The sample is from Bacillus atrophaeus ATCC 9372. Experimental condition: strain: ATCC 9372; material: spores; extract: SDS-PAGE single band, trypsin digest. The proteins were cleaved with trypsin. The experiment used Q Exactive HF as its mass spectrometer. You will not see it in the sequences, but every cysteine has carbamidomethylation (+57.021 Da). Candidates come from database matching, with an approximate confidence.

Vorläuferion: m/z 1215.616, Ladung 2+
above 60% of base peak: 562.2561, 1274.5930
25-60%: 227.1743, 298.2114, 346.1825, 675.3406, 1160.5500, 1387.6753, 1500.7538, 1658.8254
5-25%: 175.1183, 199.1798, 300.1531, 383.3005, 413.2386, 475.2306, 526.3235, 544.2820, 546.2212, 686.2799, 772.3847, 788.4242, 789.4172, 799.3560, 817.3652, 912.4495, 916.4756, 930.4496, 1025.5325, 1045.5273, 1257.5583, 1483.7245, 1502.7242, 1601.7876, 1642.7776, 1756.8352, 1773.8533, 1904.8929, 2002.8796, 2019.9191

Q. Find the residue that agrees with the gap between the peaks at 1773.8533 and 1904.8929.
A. Gap 131.0396: methionine (M), residue mass 131.0405.

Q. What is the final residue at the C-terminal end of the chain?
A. Arginine, symbol R.

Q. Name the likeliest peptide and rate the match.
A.
- LIAIDMDGTLLNDEQLISEGNR [high]

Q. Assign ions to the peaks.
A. y1 at 175.1183; y3 at 346.1825; y5 at 562.2561; y6 at 675.3406; y7 at 788.4242; y8 at 916.4756; y9 at 1045.5273; y10 at 1160.5500; y11 at 1274.5930; y12 at 1387.6753; y13 at 1500.7538; y14 at 1601.7876; y15 at 1658.8254; y16 at 1773.8533; y17 at 1904.8929; y18 at 2019.9191; b2 at 227.1743; b3 at 298.2114; b5 at 526.3235; b7 at 772.3847; b9 at 930.4496; b15 at 1642.7776; y11-17 at 1257.5583; y13-17 at 1483.7245; y16-17 at 1756.8352; y18-17 at 2002.8796; b9-18 at 912.4495; b10-18 at 1025.5325; a2 at 199.1798; int(AID) at 300.1531; int(IAID) at 413.2386

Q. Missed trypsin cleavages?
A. No missed cleavages.

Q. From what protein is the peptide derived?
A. Phosphoglycolate phosphatase (BATR1942_20735, A0ABM5M4H1), residues 12 to 33.